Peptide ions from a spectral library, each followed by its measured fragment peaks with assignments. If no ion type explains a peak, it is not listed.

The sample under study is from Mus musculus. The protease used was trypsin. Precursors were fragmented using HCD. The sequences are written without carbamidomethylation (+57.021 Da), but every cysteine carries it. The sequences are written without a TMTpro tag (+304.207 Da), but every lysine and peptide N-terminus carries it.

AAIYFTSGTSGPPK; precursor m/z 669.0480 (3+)
120.081=85 <immonium F>,
136.076=43 <immonium Y>,
145.061=6 <int. SG>,
155.082=10 <int. GP>,
159.077=5 <int. GT>,
231.112=7 <int. FT-18>,
249.124=6 <int. FT>,
274.691=21 <y2^2>,
305.214=15 <whole tag>,
323.217=48 <y3^2>,
376.252=17 <b1>,
447.290=29 <b2>,
451.321=47 <y1>,
532.382=8 <a3>,
548.374=88 <y2>,
560.375=80 <b3>,
645.428=51 <y3>,
695.444=6 <a4>,
702.449=37 <y4>,
723.438=100 <b4>,
789.480=14 <y5>,
870.507=31 <b5>,
971.552=11 <b6>
Confidence: very high, 99%